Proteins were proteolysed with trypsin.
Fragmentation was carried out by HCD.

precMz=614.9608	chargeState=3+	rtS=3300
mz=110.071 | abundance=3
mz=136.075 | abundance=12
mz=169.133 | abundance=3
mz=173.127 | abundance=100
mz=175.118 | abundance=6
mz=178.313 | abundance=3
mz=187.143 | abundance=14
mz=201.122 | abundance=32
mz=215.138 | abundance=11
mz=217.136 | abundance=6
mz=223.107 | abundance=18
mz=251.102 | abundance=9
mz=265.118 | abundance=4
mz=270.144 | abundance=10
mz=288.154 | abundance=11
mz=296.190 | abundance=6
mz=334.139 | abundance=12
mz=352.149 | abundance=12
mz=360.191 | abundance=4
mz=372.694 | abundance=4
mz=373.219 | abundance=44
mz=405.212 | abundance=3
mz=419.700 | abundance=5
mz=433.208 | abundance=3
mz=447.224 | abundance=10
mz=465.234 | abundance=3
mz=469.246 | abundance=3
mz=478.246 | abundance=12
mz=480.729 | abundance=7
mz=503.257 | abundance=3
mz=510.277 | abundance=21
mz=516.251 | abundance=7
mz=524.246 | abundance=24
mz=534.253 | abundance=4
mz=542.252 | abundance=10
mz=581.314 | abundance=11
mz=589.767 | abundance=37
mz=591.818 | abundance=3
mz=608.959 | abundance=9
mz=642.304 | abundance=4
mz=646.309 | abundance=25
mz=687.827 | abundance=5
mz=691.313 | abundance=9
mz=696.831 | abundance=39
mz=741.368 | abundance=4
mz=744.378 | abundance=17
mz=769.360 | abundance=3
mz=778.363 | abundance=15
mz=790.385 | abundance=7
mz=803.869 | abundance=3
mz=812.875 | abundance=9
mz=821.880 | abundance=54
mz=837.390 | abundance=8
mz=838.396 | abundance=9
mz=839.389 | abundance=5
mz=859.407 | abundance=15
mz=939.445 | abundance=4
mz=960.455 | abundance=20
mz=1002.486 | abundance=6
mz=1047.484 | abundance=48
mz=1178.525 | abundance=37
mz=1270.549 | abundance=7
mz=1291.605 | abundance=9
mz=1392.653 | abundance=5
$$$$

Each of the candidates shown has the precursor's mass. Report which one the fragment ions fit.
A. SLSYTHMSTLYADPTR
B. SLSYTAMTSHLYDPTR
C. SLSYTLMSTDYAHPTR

Choice C, SLSYTLMSTDYAHPTR. Matched b and y ions stand at 10 for A, 10 for B and 21 for C.

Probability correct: 99%
Labelled peaks: a2 (173.13), y14^2+ (821.88), y9 (1047.48), y3 (373.22), y12^2+ (696.83), y10 (1178.53), y10^2+ (589.77), b2 (201.12), y11^2+ (646.31), y9^2+ (524.25), y4 (510.28), y8 (960.46), internal-SY-CO (223.11), y6 (744.38), y7 (859.41), y13^2+ (778.36), internal-TL-CO (187.14), immonium Y (136.08), internal-SYT-H2O (334.14), internal-SYT (352.15), y5 (581.31), b3 (288.15), internal-TL (215.14), b3-H2O (270.14), y11 (1291.61), internal-SY (251.10), precursor-H2O^3+ (608.96), y14-H2O^2+ (812.88), y8^2+ (480.73), y1 (175.12), y12 (1392.65), y12-H2O^2+ (687.83), internal-YT (265.12), y6^2+ (372.69), b5-H2O (534.25), immonium H (110.07), b4-H2O (433.21), y13-H2O^2+ (769.36), internal-LSYT (465.23)